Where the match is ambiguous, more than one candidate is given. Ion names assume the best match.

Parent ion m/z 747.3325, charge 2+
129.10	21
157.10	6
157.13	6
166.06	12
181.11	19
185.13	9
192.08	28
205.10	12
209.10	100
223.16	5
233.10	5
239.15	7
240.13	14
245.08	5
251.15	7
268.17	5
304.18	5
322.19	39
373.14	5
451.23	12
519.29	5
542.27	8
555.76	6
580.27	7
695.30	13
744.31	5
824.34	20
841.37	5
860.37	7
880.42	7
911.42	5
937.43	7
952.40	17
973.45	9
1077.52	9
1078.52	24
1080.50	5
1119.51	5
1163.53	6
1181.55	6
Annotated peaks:
542.27 → y4
209.10 → b2 +AH
322.19 → b3 +L
451.23 → b4 +E
580.27 → b5 +E
695.30 → b6 +D
824.34 → b7 +E
952.40 → b8 +Q
1080.50 → b9 +K
1181.55 → b10 +T
304.18 → b3-H2O
1163.53 → b10-H2O
181.11 → a2
205.10 → internal-TM-CO
223.16 → internal-HL-CO
233.10 → internal-TM
245.08 → internal-ED
251.15 → internal-HL
373.14 → internal-DEQ
Call: AHLEEDEQKTMY
How sure: firm, 99%
Modified residues: none; Chemical formula: C63H96N16O24S; Calculated mass: 1492.6504 Da; Precursor mass error: +0.0 ppm; Matched intensity: 60%; Bonds covered: 9 of 11; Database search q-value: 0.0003; Protein: cAMP-dependent protein kinase regulatory subunit (kin-2, P30625); Protein's organism: Caenorhabditis elegans; Neutral mass: 1492.650 Da

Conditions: organism=Caenorhabditis elegans. Recorded for this sample: strain: syp-4::ha(ie29); gfp::cosa-1(meIs8); genotype: HA-tagged SYP-4, GFP-tagged COSA-1; material: meiotic nuclei from germline; time: young adult (48 hours after L1); medium: peptone-enriched nematode growth medium with E. coli OP50; treatment: bait: anti-HA antibody (SYP-4::HA); extract: anti-HA immunoprecipitation, in-gel digestion. Enzyme used for proteolysis: chymotrypsin.